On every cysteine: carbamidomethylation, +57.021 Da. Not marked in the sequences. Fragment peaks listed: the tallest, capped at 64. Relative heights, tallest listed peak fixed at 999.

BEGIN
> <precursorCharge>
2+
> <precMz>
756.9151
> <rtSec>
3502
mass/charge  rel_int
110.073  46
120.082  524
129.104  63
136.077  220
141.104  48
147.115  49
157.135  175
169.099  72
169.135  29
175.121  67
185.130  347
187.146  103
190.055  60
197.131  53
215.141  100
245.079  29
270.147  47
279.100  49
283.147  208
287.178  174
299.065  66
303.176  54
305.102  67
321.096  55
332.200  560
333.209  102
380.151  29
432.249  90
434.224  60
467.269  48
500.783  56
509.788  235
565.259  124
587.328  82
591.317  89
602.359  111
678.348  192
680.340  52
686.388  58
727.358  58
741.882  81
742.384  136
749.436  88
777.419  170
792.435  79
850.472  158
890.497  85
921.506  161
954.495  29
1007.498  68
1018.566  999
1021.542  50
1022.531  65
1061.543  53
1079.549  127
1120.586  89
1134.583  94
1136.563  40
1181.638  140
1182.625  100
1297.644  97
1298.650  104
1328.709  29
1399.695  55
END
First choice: ALFYPATFGIVGQ[Deamidated]K - 0.99
Mods: deamidation on Q13
Molecular formula: C74H109N15O19
Error: +8.7 ppm
Explained intensity: 56%
Backbone bonds with an ion: 9 of 13
Neutral mass: 1511.816 Da
Order not shown by the fragments: A1-L2, G9-I10, V11-Q13
Peak annotations: 120.082 imm(F); 129.104 y1-H2O; 136.077 imm(Y); 141.104 int(PA-CO); 147.115 y1; 157.135 a2; 169.099 int(PA); 185.130 b2; 270.147 int(PAT); 332.200 b3; 432.249 y4; 500.783 y10-H2O²⁺; 509.788 y10²⁺; 587.328 int(PATFGI); 591.317 y11²⁺; 602.359 y6; 749.436 y7; 850.472 y8; 921.506 y9; 1018.566 y10; 1181.638 y11; 1328.709 y12

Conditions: The sample was sourced from Homo sapiens. Fragmentation was done with HCD.